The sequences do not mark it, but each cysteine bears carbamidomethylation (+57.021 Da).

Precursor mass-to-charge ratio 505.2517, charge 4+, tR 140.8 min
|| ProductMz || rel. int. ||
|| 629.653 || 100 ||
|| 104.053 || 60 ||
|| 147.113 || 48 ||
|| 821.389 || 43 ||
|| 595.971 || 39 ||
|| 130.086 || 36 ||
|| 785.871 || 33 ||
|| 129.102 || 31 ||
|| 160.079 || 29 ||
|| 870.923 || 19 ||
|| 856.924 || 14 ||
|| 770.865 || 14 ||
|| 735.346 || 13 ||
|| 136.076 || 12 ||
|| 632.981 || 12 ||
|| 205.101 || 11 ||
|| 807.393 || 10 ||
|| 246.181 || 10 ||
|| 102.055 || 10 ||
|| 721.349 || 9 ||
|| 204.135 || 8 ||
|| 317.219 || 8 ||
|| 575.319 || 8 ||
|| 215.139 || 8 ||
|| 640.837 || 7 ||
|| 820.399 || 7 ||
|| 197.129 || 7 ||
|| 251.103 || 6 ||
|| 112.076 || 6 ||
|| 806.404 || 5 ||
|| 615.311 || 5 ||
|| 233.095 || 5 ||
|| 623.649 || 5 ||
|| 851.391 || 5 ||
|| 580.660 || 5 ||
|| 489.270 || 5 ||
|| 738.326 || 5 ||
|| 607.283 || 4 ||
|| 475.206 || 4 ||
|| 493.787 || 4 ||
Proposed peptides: {"MTGRYEMYARELAEAVK": 0.99}
Modifications: none
Calculated mass: 2016.9761 Da
Intensity explained: 59%
Protein: Beta-ureidopropionase (UPB1, Q9UBR1)
Protein's organism: Homo sapiens
Labelled peaks: y(1) = 147.113, y(2) = 246.181, y(3) = 317.219, y(9)^2 = 493.787, y(10)^2 = 575.319, y(11)^2 = 640.837, y(15)^3 = 595.971, y(16)^3 = 629.653, b(2) = 233.095, b(6) = 738.326, b(14)^2 = 851.391, y(1)-H2O = 129.102, y(1)-NH3 = 130.086, a(2) = 205.101, Imm-E = 102.055, Imm-M = 104.053, Imm-Y = 136.076

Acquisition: In terms of species, the sample is from Homo sapiens. Sample conditions: method: Q Exactive, LC-MS/MS. The sample was digested using trypsin. Tandem mass spectra were obtained by HCD.